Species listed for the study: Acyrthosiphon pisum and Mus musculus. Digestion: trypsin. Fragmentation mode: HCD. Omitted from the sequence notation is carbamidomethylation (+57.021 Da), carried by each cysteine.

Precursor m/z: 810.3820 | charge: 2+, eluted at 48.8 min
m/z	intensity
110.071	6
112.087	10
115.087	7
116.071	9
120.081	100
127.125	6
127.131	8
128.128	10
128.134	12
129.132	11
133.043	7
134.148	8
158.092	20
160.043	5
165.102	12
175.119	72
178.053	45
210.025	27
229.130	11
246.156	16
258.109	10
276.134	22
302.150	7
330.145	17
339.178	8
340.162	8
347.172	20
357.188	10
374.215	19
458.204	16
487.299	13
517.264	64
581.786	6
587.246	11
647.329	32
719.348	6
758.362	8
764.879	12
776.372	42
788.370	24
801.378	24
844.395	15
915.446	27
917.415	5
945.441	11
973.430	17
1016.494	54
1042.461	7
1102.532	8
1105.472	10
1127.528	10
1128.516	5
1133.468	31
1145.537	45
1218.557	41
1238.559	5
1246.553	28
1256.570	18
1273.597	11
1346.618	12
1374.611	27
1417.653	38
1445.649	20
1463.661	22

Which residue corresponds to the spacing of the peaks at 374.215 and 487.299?
Measured gap 113.084 versus residue mass 113.084: a match to leucine or isoleucine (L/I).

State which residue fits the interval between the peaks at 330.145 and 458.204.
Observed 128.059, residue mass 128.059, matched to glutamine (Q).

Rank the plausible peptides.
(pyro)-QAFQETRECIQAR
P(correct): 0.99

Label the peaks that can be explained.
175.119 = y1; 246.156 = y2; 374.215 = y3; 487.299 = y4; 647.329 = y5; 776.372 = y6; 517.264 = y8++; 581.786 = y9++; 719.348 = y11++; 330.145 = b3; 458.204 = b4; 587.246 = b5; 844.395 = b7; 973.430 = b8; 1133.468 = b9; 1246.553 = b10; 1374.611 = b11; 1445.649 = b12; 158.092 = y1-NH3; 229.130 = y2-NH3; 357.188 = y3-NH3; 758.362 = y6-H2O; 915.446 = y7-NH3; 1016.494 = y8-NH3; 1145.537 = y9-NH3; 1273.597 = y10-NH3; 302.150 = a3; 945.441 = a8; 1105.472 = a9; 1218.557 = a10; 1346.618 = a11; 1417.653 = a12; 801.378 = prec-H2O++; 258.109 = int(QE); 276.134 = int(FQ); 347.172 = int(AFQ); 112.087 = imm(R-NH3); 120.081 = imm(F); 133.043 = imm(C(cam))

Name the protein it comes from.
Adenylate cyclase type 5 (Adcy5, P84309, Mus musculus), residues 407 to 419.